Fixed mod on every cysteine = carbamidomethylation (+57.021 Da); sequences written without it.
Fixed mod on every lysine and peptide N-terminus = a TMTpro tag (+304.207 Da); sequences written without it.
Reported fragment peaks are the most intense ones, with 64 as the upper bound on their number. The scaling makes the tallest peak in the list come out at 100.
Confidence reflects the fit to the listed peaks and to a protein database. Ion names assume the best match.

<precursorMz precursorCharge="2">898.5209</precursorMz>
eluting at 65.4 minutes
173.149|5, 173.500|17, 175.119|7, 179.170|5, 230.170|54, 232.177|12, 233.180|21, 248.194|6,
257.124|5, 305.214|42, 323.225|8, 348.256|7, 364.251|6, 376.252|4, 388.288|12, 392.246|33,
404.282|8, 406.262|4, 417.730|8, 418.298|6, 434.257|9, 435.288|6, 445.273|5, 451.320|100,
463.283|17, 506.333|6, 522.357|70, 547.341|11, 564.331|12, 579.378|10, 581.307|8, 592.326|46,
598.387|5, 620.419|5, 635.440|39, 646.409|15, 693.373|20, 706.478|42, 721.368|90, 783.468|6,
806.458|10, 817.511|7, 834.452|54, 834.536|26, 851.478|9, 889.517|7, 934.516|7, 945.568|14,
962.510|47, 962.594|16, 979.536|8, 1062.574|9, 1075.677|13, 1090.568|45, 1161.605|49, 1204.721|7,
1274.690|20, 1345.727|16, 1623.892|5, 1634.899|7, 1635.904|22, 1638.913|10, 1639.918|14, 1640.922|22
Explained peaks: 451.320 y1; 522.357 y2; 635.440 y3; 706.478 y4; 834.536 y5; 962.594 y6; 1075.677 y7; 1204.721 y8; 392.246 b1; 463.283 b2; 592.326 b3; 721.368 b4; 834.452 b5; 962.510 b6; 1090.568 b7; 1161.605 b8; 1274.690 b9; 1345.727 b10; 817.511 y5-NH3; 945.568 y6-NH3; 445.273 b2-H2O; 364.251 a1; 435.288 a2; 564.331 a3; 693.373 a4; 806.458 a5; 934.516 a6; 1062.574 a7; 889.517 parent-H2O 2+; 257.124 int QQ; 305.214 intact tag
Peptide: SAEELQQALAK
ID confidence: confident
Precursor mass error: -3.6 ppm
Share of listed intensity explained: 71%
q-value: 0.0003
Order taken from the database: none

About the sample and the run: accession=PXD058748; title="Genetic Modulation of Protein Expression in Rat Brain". The sample originates from Rattus norvegicus. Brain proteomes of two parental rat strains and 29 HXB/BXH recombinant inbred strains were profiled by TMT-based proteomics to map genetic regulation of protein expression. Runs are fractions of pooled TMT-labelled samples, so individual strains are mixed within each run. Recorded for this sample: material: whole brain. Proteolysis: trypsin. Spectra were recorded on Orbitrap Fusion using HCD fragmentation.